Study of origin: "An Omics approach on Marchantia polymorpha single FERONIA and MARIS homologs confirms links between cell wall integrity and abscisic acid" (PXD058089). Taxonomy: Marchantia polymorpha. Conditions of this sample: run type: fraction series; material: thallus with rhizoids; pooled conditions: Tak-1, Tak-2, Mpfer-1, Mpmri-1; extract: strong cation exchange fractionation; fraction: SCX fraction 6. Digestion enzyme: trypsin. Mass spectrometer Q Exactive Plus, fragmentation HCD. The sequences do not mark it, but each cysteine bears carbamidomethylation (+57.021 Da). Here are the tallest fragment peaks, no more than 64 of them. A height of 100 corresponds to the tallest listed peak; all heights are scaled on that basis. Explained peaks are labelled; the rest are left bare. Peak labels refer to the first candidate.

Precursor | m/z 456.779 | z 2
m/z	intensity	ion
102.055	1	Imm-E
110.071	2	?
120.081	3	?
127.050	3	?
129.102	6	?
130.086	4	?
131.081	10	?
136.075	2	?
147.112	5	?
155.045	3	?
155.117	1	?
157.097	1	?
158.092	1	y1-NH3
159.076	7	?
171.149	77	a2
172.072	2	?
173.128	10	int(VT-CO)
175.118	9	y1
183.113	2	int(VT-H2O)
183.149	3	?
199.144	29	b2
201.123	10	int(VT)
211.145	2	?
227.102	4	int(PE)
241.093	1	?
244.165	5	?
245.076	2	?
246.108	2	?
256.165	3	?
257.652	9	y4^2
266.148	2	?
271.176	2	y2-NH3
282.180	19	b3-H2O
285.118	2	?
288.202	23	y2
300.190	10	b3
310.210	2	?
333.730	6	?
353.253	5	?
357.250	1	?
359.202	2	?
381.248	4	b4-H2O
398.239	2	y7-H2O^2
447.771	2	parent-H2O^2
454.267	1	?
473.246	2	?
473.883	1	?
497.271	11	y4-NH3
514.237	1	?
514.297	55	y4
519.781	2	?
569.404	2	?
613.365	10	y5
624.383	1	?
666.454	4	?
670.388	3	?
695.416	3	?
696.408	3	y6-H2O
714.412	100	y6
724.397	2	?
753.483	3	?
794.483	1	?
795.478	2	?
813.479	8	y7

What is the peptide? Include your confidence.
#1 VVTVPEIR (prob. 99%)

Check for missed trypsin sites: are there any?
Missed sites: 0.

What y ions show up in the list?
y1, y2, y4, y5, y6 and y7.

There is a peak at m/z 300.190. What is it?
m/z 300.190 = b3; the first 3 residues (VVT), charge 1+.

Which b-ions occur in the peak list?
b2 and b3.